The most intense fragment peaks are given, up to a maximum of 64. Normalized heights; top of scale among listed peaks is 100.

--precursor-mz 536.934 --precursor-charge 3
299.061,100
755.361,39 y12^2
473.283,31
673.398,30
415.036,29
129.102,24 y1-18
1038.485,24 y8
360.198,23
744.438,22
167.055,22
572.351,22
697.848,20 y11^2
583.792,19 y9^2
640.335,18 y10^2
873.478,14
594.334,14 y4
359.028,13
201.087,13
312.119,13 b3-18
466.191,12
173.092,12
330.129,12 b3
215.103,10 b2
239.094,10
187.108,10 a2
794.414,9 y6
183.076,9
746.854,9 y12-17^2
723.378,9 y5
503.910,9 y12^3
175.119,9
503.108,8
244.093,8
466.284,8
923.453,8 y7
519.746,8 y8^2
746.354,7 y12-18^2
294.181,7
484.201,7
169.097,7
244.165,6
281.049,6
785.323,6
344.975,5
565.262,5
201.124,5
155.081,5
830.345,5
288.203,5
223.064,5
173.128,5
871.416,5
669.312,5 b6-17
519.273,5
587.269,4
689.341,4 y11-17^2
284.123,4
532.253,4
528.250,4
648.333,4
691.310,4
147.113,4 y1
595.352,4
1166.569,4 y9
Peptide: VDDLKDEAEQYRK (prob. 0.99)
Molecular formula: C68H109N19O26; Monoisotopic mass: 1607.7791 Da; Source protein: Splicing factor 3B subunit 1 (SF3B1, O75533); Taxon: Homo sapiens

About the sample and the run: The sample comes from Homo sapiens. Recorded for this sample: run type: fraction series; strain: Hep3B; material: cells; health: hepatocellular carcinoma; method: Q Exactive, data-dependent LC-MS/MS; fraction: fraction 18. Ion dissociation was performed by HCD.